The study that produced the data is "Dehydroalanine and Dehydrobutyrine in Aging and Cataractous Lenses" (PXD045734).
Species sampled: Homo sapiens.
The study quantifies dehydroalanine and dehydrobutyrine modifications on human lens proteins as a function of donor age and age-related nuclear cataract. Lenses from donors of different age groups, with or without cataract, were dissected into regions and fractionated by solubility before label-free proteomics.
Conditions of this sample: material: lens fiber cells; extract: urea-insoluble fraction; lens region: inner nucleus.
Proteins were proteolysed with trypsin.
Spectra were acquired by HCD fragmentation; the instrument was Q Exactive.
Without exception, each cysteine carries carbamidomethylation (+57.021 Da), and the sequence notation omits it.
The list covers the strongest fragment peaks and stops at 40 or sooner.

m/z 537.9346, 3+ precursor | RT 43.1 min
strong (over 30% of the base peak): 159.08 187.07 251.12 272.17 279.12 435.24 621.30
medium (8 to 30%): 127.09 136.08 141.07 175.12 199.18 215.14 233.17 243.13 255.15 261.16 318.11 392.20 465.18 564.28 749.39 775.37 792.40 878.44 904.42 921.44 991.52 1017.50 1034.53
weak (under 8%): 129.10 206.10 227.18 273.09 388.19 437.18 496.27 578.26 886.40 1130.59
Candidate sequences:
- GEMFILEK(+43.01)GEYPR: strong
Monoisotopic mass: 1610.7763 Da | Matched intensity: 84% | Backbone bonds with an ion: 11 of 12 | Taxon: Homo sapiens | Observed mass: 1610.782 Da
Fragment matches:
621.30,y5
435.24,y3
187.07,b2
251.12,internal-MF-CO
159.08,a2
279.12,internal-MF
272.17,y2
775.37,y6-NH3
233.17,internal-FI-CO
904.42,y7-NH3
318.11,b3
1017.50,y8-NH3
564.28,y4
255.15,y2-NH3
175.12,y1
392.20,internal-MFI
792.40,y6
921.44,y7
1034.53,y8
136.08,imm(Y)
261.16,internal-FI
199.18,internal-IL-CO
243.13,internal-LE
215.14,internal-LE-CO
465.18,b4
227.18,internal-IL
388.19,y6-NH3++
437.18,a4
1130.59,y9-NH3
578.26,b5